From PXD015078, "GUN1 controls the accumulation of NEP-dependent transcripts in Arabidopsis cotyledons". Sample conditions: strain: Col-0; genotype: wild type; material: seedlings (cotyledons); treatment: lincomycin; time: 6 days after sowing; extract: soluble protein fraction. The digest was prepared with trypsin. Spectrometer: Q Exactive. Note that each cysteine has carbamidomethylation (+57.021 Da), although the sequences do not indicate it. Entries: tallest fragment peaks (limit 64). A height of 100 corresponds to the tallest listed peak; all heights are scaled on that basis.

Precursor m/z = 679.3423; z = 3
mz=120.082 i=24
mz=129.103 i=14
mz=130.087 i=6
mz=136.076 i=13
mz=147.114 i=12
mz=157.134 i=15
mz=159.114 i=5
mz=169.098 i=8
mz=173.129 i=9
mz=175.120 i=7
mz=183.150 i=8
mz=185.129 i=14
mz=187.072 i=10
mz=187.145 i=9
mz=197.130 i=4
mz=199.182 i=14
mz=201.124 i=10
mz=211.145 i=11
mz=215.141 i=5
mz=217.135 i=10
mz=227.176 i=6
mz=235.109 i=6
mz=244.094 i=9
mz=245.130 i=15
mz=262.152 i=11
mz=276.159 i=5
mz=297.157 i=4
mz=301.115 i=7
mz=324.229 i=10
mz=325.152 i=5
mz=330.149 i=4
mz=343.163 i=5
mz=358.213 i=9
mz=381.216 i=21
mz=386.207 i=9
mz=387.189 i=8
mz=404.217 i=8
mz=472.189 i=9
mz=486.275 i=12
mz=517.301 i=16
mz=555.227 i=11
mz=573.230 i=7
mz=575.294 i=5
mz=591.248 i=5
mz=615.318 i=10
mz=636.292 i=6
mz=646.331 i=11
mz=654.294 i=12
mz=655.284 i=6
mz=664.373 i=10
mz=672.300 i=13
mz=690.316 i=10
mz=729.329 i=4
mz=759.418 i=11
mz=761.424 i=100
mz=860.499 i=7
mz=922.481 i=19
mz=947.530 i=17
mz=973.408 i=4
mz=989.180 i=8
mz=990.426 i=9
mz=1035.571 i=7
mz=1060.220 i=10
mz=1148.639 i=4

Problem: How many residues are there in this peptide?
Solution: Length: 19 residues.

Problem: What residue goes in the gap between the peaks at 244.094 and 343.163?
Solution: A gap of 99.069 fits valine (V), residue mass 99.068.

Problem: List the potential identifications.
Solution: ENVM[Oxidation]TVGGGEVSVPFLQEK (prob. 0.99)

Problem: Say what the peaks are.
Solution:
761.424	y6
120.082	imm(F)
381.216	y6^2+
947.530	y8
517.301	y4
245.130	PF internal
129.103	y1-H2O
672.300	b6-H2O
486.275	PFLQ internal
147.114	y1
201.124	TV internal
690.316	b6
217.135	PF-CO internal
664.373	y5
615.318	PFLQE internal
187.072	GE internal
173.129	TV-CO internal
472.189	b4-H2O
358.213	PFL internal
990.426	b10
244.094	b2
386.207	y3-H2O
404.217	y3
387.189	y3-NH3
860.499	y7
301.115	GGGE internal
130.087	y1-NH3
343.163	b3
325.152	b3-H2O
276.159	y2
591.248	b5
973.408	b10-NH3
729.329	b7-H2O
197.130	VP internal

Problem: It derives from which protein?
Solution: Protein DNA-DAMAGE INDUCIBLE 1 (DDI1, Q1EBV4), residues 304 to 322 (shared; other genes: 1).